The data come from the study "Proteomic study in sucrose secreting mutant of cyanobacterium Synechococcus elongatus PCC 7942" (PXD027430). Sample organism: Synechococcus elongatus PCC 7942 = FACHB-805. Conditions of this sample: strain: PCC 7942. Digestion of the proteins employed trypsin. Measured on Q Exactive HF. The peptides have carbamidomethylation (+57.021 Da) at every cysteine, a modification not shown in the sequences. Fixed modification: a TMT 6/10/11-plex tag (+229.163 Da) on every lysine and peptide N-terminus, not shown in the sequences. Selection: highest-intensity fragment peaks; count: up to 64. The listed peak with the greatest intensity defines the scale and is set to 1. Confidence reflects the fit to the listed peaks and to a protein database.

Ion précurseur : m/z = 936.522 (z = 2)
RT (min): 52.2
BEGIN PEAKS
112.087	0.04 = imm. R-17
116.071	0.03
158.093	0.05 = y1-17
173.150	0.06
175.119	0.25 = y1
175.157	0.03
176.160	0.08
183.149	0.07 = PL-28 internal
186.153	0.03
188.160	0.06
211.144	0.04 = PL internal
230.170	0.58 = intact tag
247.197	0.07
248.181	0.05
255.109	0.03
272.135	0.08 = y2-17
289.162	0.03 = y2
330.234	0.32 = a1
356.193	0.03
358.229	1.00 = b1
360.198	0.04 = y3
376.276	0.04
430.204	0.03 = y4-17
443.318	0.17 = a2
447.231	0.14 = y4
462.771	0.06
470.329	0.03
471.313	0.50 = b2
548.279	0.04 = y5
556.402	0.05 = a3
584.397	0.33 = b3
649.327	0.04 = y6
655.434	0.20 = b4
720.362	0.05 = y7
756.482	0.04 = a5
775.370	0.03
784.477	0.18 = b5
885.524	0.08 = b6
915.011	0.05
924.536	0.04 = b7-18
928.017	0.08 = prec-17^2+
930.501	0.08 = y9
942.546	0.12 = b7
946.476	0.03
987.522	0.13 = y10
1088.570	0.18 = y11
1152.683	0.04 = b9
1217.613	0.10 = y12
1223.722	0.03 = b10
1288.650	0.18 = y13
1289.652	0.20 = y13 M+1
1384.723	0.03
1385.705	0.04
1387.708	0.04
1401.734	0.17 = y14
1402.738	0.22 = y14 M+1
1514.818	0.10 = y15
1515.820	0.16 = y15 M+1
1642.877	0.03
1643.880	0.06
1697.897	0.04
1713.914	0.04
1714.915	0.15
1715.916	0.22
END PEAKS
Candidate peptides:
1. QILAETGPLATTSANR [0.99]
PTMs: only the fixed ones; Formula: C77[13C]4H139N22[15N]O27; Calculated mass: 1871.0315 Da; Intensity explained: 82%; Bond coverage: 14 of 15; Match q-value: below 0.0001; Measured neutral mass: 1871.029 Da